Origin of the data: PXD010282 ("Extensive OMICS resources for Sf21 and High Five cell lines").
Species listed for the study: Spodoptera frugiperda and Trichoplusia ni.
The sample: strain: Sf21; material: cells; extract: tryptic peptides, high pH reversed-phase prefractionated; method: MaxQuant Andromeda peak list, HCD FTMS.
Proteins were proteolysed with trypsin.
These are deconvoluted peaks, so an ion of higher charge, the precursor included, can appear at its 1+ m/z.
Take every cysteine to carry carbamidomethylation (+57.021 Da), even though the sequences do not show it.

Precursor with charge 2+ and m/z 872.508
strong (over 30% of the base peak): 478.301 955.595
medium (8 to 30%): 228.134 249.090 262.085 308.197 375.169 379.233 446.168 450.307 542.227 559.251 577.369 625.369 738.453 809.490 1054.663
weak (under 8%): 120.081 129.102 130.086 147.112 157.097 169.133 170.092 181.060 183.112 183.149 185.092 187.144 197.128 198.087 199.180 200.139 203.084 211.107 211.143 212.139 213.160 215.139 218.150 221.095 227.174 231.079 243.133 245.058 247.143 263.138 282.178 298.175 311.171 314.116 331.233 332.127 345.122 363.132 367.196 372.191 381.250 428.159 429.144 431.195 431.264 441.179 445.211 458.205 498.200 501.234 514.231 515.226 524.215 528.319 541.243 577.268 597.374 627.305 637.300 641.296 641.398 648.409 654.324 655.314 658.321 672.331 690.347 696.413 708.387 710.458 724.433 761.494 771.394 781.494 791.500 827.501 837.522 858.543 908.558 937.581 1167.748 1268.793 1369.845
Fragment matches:
- y1, 147.11
- y2, 218.15
- y3, 331.23
- y4, 478.30
- y5, 577.37
- y6, 648.41
- y7, 761.49
- y8, 858.54
- y9, 955.60
- y10, 1054.66
- y11, 1167.75
- y12, 1268.79
- y13, 1369.85
- b2, 228.13
- b3, 375.17
- b5, 577.27
- b6, 690.35
- y1-H2O, 129.10
- y1-NH3, 130.09
- b2-NH3, 211.11
- b3-CH4SO, 311.17
- b4-H2O, 458.21
- b5-H2O, 559.25
- b6-H2O, 672.33
- a2, 200.14
- internal VP-CO, 169.13
- internal PL-CO, 183.15
- internal TI-CO, 187.14
- internal VP, 197.13
- internal PL, 211.14
- internal IV, 213.16
- internal TI, 215.14
- internal M[Oxidation]T-CO, 221.10
- internal M[Oxidation]T-H2O, 231.08
- internal VF, 247.14
- internal M[Oxidation]T, 249.09
- internal NM[Oxidation], 262.09
- internal PLA, 282.18
- internal PPL, 308.20
- internal NM[Oxidation]T-H2O, 345.12
- internal NM[Oxidation]T, 363.13
- internal PPLA, 379.23
- internal PLAV, 381.25
- internal LAVF, 431.26
- internal PLAVF, 528.32
- internal PPLAVF, 625.37
- internal PLAVFL, 641.40
- imm. F, 120.08
Top hit: INM[Oxidation]TTIVPPLAVFLAK
Posterior probability: 99%
Competing matches: none in contention
Modifications: oxidation on M3; Chemical formula: C82H138N18O21S; Theoretical neutral mass: 1743.0005 Da; Bond coverage: 14 of 15; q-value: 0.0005; Observed mass: 1743.001 Da; Order not shown by the fragments: I1-N2